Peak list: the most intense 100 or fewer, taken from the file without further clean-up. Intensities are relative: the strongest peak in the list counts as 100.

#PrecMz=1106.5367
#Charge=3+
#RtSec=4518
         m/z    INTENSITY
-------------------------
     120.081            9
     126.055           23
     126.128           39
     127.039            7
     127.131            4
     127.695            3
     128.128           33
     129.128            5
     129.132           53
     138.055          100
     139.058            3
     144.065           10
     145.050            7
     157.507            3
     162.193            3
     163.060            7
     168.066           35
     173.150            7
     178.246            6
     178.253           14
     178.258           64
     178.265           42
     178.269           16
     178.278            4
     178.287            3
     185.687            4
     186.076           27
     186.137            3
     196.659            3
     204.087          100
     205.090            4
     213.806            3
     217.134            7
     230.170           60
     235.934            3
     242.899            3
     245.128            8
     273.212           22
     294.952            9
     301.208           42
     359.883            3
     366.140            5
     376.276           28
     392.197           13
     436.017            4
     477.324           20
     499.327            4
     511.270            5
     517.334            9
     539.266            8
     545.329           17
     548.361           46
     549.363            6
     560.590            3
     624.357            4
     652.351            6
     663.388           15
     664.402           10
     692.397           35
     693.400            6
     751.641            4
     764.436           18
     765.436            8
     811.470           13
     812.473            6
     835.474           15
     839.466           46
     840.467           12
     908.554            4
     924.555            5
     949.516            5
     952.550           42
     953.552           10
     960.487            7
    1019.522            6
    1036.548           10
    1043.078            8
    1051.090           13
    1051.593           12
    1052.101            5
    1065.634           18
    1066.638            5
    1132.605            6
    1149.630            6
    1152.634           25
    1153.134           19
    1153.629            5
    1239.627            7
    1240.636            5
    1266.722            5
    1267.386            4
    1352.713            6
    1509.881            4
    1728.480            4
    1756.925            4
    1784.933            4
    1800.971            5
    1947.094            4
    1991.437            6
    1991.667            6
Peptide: [+229.1629]-APFFFLLSN[+1216.4229]ATDATK[+229.1629]
Confidence: 0.90
Elemental formula: C140[13C]8H231N21[15N]2O61
Precursor error: -0.2 ppm
Intensity explained: 76%
Bonds covered: 13 of 14
Order not shown by the fragments: P2-F3
Labelled peaks: 204.087 is ox HexNAc, 138.055 is ox HexNAc fragment, 230.170 is whole tag, 129.132 is tag reporter, 548.361 is y3, 839.466 is b5, 301.208 is b1, 952.550 is b6, 126.128 is tag reporter, 168.066 is ox HexNAc-2H2O, 692.397 is b4, 128.128 is tag reporter, 376.276 is y1, 186.076 is ox HexNAc-H2O, 1152.634 is Y1(2+), 273.212 is a1, 477.324 is y2, 1153.134 is Y1(2+) iso1, 1065.634 is b7, 764.436 is y5, 545.329 is b3, 663.388 is y4, 835.474 is y6, 1051.090 is Y0(2+), 392.197 is int PFF, 811.470 is a5, 1051.593 is Y0(2+) iso1, 840.467 is b5 iso1, 664.402 is a4, 953.552 is b6 iso1, 144.065 is ox HexNAc fragment, 1036.548 is y8, 120.081 is immonium F, 517.334 is a3, 245.128 is int PF, 765.436 is int PFFFLL, 539.266 is int PFFF, 217.134 is int PF-CO, 1132.605 is y9-NH3, 1019.522 is y8-NH3, 693.400 is b4 iso1, 549.363 is y3 iso1, 1149.630 is y9, 812.473 is a5 iso1, 652.351 is int PFFFL, 1800.971 is y14, 129.128 is tag reporter, 1052.101 is Y0(2+) iso2, 949.516 is y7, 366.140 is ox HexHexNAc, 1153.629 is Y1(2+) iso2, 924.555 is a6, 1066.638 is b7 iso1, 127.131 is tag reporter, 205.090 is ox HexNAc iso1, 139.058 is ox HexNAc fragment iso1

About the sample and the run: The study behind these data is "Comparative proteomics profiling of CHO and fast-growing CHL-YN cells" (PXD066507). The sample was obtained from Cricetulus griseus. Experimental condition: tmt channels: CHO-K1-IgG cells, CHL-YN-IgG cells, lung tissue (triplicates); fraction: 23. Digested with trypsin. Precursors were fragmented using HCD; instrument: Orbitrap Fusion Lumos.